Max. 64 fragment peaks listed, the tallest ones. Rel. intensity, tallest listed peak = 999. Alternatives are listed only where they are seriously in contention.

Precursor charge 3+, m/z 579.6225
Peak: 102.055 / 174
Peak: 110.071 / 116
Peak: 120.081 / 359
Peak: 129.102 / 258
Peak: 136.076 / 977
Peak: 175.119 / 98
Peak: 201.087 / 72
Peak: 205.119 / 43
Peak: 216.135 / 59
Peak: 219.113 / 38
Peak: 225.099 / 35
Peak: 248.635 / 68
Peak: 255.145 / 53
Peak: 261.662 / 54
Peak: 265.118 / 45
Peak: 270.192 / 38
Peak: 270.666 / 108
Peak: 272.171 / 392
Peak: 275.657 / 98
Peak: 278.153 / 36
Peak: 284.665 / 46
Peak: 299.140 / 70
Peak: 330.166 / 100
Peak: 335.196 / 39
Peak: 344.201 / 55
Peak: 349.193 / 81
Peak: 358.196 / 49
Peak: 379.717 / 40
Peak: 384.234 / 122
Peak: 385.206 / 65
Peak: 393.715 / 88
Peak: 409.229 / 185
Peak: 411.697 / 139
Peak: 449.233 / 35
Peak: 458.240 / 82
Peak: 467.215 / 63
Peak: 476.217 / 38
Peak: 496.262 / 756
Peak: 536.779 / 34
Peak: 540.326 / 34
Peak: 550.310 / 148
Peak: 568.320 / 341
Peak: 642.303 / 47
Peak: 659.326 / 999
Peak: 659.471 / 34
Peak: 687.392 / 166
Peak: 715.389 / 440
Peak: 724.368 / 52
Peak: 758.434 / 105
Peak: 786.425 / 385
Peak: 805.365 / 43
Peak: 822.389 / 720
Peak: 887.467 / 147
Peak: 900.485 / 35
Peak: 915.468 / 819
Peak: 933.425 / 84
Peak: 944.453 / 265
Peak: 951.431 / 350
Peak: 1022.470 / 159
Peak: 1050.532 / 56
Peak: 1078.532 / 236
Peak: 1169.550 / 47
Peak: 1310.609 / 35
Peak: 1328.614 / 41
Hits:
  LRNPSFAEYYSHPR (99%)
Chemical formula: C79H113N23O22 | Error: +1.5 ppm | Intensity explained: 88% | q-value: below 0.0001 | Taxon: Akkermansia muciniphila | Order not shown by the fragments: L1-R2, P4-S5
What each peak is: y1 = 175.12, y2 = 272.17, y3 = 409.23, y3^2+ = 205.12, y4 = 496.26, y4^2+ = 248.64, y5 = 659.33, y5^2+ = 330.17, y6 = 822.39, y6^2+ = 411.70, y7 = 951.43, y7^2+ = 476.22, y8 = 1022.47, b2 = 270.19, b3 = 384.23, b5 = 568.32, b5^2+ = 284.67, b6 = 715.39, b6^2+ = 358.20, b7 = 786.43, b7^2+ = 393.72, b8 = 915.47, b8^2+ = 458.24, b9 = 1078.53, y2-17 = 255.15, y5-17 = 642.30, y6-17 = 805.37, y7-18 = 933.43, y7-18^2+ = 467.22, b5-18 = 550.31, b5-18^2+ = 275.66, b6-18^2+ = 349.19, b7-17^2+ = 385.21, b8-18^2+ = 449.23, b11-18 = 1310.61, a5 = 540.33, a6 = 687.39, a7 = 758.43, a8 = 887.47, a9 = 1050.53, AE internal = 201.09, FA internal = 219.11, SH internal = 225.10, Imm-E = 102.06, Imm-H = 110.07, Imm-F = 120.08, Imm-Y = 136.08

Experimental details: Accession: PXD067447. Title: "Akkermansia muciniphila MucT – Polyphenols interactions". Sample species: Akkermansia muciniphila ATCC BAA-835. Experimental condition: strain: MucT (ATCC BAA-835); material: cells; medium: basal medium; treatment: vehicle control; time: 21 h. Proteins were digested with trypsin. Acquisition: HCD on Orbitrap Exploris 480.